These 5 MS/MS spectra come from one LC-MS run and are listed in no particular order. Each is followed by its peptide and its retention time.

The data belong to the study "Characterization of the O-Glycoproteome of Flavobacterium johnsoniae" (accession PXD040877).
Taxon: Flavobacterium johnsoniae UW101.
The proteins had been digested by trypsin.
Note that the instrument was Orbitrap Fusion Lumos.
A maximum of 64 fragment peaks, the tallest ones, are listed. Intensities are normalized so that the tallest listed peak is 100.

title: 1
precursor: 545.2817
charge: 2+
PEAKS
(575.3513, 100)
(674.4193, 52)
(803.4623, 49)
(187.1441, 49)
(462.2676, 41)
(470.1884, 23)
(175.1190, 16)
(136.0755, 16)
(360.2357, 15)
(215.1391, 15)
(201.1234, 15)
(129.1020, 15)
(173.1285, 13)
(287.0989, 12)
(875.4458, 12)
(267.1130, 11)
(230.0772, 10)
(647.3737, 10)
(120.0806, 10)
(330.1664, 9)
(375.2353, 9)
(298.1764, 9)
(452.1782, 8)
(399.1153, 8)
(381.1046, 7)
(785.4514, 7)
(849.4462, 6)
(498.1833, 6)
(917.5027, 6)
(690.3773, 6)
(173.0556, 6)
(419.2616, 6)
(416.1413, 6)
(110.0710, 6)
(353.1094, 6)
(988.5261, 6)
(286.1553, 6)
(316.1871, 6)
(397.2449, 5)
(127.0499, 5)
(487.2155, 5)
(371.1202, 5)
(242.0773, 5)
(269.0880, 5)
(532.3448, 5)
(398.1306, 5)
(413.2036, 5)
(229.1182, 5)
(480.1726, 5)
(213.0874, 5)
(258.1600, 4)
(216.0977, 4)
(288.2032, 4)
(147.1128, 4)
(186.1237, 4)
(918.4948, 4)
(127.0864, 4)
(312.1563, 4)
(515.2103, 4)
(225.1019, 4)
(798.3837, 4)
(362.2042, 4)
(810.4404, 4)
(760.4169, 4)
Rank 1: GN(deam)NEVLSSLR
Confidence: almost certain
Fragment matches:
m/z 173.0556: b2
m/z 173.1285: internal LS-CO
m/z 175.1190: y1
m/z 201.1234: internal LS
m/z 229.1182: internal EV
m/z 230.0772: internal N(deam)N
m/z 269.0880: b3-H2O
m/z 287.0989: b3
m/z 288.2032: y2
m/z 375.2353: y3
m/z 398.1306: b4-H2O
m/z 399.1153: b4-NH3
m/z 416.1413: b4
m/z 462.2676: y4
m/z 487.2155: a5
m/z 498.1833: b5-NH3
m/z 515.2103: b5
m/z 575.3513: y5
m/z 674.4193: y6
m/z 785.4514: y7-H2O
m/z 803.4623: y7
m/z 917.5027: y8
RT (min): 30.6

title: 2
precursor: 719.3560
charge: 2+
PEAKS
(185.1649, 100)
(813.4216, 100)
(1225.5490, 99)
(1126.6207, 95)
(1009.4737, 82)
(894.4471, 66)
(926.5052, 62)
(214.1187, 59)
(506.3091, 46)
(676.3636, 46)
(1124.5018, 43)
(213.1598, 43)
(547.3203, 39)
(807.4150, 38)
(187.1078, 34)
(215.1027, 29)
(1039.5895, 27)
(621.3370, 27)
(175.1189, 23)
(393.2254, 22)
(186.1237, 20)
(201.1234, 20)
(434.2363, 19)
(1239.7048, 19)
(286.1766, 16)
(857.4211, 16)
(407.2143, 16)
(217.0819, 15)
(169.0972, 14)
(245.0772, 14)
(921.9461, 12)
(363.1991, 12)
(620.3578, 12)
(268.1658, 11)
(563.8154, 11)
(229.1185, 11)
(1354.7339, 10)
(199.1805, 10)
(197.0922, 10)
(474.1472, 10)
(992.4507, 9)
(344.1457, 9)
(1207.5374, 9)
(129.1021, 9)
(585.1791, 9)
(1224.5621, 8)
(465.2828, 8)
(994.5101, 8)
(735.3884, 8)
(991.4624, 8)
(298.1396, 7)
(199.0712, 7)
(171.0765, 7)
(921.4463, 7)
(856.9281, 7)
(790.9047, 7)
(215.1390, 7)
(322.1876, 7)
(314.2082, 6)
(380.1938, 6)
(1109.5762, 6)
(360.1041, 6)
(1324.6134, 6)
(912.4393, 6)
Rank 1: LVTDN(deam)SWDIAFR
Confidence: almost certain
Fragment matches:
m/z 175.1189: y1
m/z 185.1649: a2
m/z 199.0712: internal TD-H2O
m/z 201.1234: internal VT
m/z 213.1598: b2
m/z 217.0819: internal TD
m/z 229.1185: internal DI
m/z 314.2082: b3
m/z 322.1876: y2
m/z 393.2254: y3
m/z 506.3091: y4
m/z 621.3370: y5
m/z 807.4150: y6
m/z 894.4471: y7
m/z 991.4624: y8-H2O
m/z 992.4507: y8-NH3
m/z 1009.4737: y8
m/z 1124.5018: y9
m/z 1207.5374: y10-H2O
m/z 1225.5490: y10
m/z 1324.6134: y11
RT (min): 41.5

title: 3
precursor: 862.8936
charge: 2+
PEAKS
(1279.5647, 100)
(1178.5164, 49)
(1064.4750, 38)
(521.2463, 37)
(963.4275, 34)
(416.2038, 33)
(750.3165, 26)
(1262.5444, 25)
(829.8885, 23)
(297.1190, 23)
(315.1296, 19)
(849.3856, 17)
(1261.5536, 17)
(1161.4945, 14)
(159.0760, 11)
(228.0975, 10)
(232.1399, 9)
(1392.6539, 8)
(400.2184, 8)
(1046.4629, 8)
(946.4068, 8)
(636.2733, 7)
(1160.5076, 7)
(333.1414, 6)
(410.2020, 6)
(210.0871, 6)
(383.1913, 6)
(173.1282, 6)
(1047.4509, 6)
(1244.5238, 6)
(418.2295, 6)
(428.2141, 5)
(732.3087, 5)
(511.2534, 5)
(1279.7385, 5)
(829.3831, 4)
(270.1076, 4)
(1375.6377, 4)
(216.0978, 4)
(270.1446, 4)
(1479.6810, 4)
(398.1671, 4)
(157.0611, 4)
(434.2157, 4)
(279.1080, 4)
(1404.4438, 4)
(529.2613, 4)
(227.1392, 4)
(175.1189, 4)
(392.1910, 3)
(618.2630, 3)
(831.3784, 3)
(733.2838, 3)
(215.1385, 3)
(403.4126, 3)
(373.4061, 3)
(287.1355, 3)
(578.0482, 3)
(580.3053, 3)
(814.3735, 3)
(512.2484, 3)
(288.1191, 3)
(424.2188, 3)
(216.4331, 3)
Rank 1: GTSSITNTNVNDSW(ox)GR
Confidence: highly likely
Fragment matches:
m/z 159.0760: b2
m/z 175.1189: y1
m/z 215.1385: internal IT
m/z 216.0978: internal TN
m/z 228.0975: b3-H2O
m/z 232.1399: y2
m/z 315.1296: b4-H2O
m/z 333.1414: b4
m/z 416.2038: y3-H2O
m/z 428.2141: b5-H2O
m/z 434.2157: y3
m/z 521.2463: y4
m/z 529.2613: b6-H2O
m/z 618.2630: y5-H2O
m/z 636.2733: y5
m/z 732.3087: y6-H2O
m/z 733.2838: y6-NH3
m/z 750.3165: y6
m/z 831.3784: y7-H2O
m/z 849.3856: y7
m/z 946.4068: y8-NH3
m/z 963.4275: y8
m/z 1046.4629: y9-H2O
m/z 1047.4509: y9-NH3
m/z 1064.4750: y9
m/z 1160.5076: y10-H2O
m/z 1161.4945: y10-NH3
m/z 1178.5164: y10
m/z 1261.5536: y11-H2O
m/z 1262.5444: y11-NH3
m/z 1279.5647: y11
m/z 1392.6539: y12
m/z 1479.6810: y13
RT (min): 26.0

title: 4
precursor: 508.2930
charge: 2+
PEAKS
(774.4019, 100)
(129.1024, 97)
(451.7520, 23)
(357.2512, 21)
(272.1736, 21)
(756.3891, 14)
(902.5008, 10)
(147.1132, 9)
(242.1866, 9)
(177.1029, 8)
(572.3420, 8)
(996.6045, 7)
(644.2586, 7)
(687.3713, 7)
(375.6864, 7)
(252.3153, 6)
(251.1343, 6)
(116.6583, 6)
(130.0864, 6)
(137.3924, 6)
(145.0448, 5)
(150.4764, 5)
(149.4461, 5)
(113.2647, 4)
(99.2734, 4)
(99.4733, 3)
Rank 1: IKSN(deam)QSPLK
Confidence: almost certain
Fragment matches:
m/z 129.1024: y1-H2O
m/z 130.0864: y1-NH3
m/z 147.1132: y1
m/z 242.1866: b2
m/z 357.2512: y3
m/z 451.7520: y8++
m/z 572.3420: y5
m/z 687.3713: y6
m/z 756.3891: b7
m/z 774.4019: y7
m/z 902.5008: y8
RT (min): 19.0

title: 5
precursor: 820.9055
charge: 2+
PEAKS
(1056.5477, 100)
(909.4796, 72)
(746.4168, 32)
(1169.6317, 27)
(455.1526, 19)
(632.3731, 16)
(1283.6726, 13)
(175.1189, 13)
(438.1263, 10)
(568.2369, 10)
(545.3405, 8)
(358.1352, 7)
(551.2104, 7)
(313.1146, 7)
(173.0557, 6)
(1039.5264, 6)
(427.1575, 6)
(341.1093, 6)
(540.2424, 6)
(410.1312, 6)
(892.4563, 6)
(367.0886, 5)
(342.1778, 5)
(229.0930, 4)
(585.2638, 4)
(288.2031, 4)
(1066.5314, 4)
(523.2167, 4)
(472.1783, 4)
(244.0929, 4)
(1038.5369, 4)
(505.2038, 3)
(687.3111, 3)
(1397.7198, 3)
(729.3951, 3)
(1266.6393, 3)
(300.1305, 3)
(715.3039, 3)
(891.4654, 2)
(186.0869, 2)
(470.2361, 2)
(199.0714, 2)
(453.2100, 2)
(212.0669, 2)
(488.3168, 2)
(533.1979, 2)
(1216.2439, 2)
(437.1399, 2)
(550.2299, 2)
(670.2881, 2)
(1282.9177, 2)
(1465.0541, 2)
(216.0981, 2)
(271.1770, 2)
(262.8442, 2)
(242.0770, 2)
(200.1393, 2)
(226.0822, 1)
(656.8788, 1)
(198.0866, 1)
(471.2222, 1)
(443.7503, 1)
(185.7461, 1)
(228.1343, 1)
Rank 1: N(deam)GANNLFYNSGSLIR
Confidence: highly likely
Fragment matches:
m/z 173.0557: b2
m/z 175.1189: y1
m/z 186.0869: internal AN
m/z 200.1393: internal NL-CO
m/z 216.0981: a3
m/z 226.0822: b3-H2O
m/z 228.1343: internal NL
m/z 229.0930: internal NN
m/z 244.0929: b3
m/z 271.1770: y2-NH3
m/z 288.2031: y2
m/z 300.1305: internal ANN
m/z 341.1093: b4-NH3
m/z 342.1778: internal NNL
m/z 358.1352: b4
m/z 455.1526: b5-NH3
m/z 472.1783: b5
m/z 488.3168: y4
m/z 545.3405: y5
m/z 568.2369: b6-NH3
m/z 585.2638: b6
m/z 632.3731: y6
m/z 715.3039: b7-NH3
m/z 729.3951: y7-NH3
m/z 746.4168: y7
m/z 891.4654: y8-H2O
m/z 892.4563: y8-NH3
m/z 909.4796: y8
m/z 1038.5369: y9-H2O
m/z 1039.5264: y9-NH3
m/z 1056.5477: y9
m/z 1169.6317: y10
m/z 1266.6393: y11-NH3
m/z 1283.6726: y11
m/z 1397.7198: y12
RT (min): 42.6